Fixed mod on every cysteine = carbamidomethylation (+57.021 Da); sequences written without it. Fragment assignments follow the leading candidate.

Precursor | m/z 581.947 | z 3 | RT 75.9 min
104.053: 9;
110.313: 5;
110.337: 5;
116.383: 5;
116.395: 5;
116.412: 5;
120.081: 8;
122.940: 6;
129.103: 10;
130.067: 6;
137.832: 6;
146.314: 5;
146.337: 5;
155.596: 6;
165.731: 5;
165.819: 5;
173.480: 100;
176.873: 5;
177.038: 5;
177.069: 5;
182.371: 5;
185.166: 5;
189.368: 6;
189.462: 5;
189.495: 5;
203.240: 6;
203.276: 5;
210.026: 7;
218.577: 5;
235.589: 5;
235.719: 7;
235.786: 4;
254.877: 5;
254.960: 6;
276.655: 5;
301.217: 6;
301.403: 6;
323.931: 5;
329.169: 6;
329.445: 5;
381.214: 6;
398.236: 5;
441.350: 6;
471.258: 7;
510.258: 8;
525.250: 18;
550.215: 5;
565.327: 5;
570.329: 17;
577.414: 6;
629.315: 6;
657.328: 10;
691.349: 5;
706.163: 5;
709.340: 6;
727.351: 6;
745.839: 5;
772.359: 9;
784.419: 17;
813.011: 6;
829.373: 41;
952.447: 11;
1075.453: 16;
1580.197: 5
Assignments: y3 +YAK (381.21), y4 +E (510.26), y5 +F (657.33), y5²⁺ (329.17), y6 +D (772.36), y7 +G (829.37), y9 +DM (1075.45), b4 (471.26), b5 +V (570.33), b7 +VD (784.42), y1-H2O (129.10), b5-H2O²⁺ (276.66), immonium M (104.05), immonium F (120.08)
Sequence: LNKDVVDMGDFEYAK (confidence 0.99)
PTMs: none
Formula: C77H118N18O26S
Calculated mass: 1742.8185 Da
Intensity explained: 31%
Cleavages seen: 9 of 14
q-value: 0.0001
Order taken from the database: L1-D4, Y13-K15

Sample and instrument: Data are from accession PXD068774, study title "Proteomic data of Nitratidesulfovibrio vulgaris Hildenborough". Sample species: Nitratidesulfovibrio vulgaris str. Hildenborough. Experimental condition: strain: Hildenborough DSM 644; material: whole cell pellet; treatment: no sulfamethoxazole; dose: 0 µM; medium: hydrogen, acetate, sulfate; time: day 31, late stationary phase; extract: tryptic digest of crude extract. Protease used: trypsin. The spectra come from Orbitrap Fusion, and fragmentation was by HCD.